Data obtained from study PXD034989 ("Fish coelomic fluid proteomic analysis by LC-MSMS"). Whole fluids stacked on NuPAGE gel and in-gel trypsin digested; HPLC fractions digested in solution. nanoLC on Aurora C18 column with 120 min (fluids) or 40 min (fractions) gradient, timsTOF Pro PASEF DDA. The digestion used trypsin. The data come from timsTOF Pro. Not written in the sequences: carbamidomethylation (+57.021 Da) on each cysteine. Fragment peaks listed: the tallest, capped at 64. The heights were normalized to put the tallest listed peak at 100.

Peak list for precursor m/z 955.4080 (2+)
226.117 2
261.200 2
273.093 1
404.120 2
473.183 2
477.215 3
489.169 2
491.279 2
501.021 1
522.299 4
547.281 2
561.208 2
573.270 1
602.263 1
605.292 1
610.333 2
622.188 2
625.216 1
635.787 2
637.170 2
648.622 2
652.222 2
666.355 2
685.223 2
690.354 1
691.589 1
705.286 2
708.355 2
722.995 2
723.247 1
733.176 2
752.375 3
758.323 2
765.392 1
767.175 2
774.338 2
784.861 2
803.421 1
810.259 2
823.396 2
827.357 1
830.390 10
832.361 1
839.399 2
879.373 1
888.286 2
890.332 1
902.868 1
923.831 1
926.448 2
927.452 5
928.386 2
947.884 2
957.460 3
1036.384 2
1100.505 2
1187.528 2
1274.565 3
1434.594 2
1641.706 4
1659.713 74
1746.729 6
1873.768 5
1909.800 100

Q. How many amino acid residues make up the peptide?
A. 19 residues in total.

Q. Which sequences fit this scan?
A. YSPQCSSSSSSSSSSSGIK (almost certain, 99%)

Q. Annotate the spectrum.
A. [(1909.800, "prec+"), (1659.713, "y(17)+"), (1746.729, "y(18)+"), (1641.706, "y(17)-H2O+"), (752.375, "y(8)+"), (1274.565, "y(14)+"), (1187.528, "y(13)+"), (926.448, "y(10)+"), (839.399, "y(9)+"), (1434.594, "y(15)+"), (1100.505, "y(12)+"), (491.279, "y(5)+")]

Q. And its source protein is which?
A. Ig-like domain-containing protein (A0A8C2EGY2, Cyprinus carpio), residues 131 to 149.

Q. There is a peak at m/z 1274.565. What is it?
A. The m/z 1274.565 peak is y(14)+, meaning the last 14 residues (SSSSSSSSSSSGIK), charge 1+.

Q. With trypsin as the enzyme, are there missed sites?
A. Missed cleavages: none.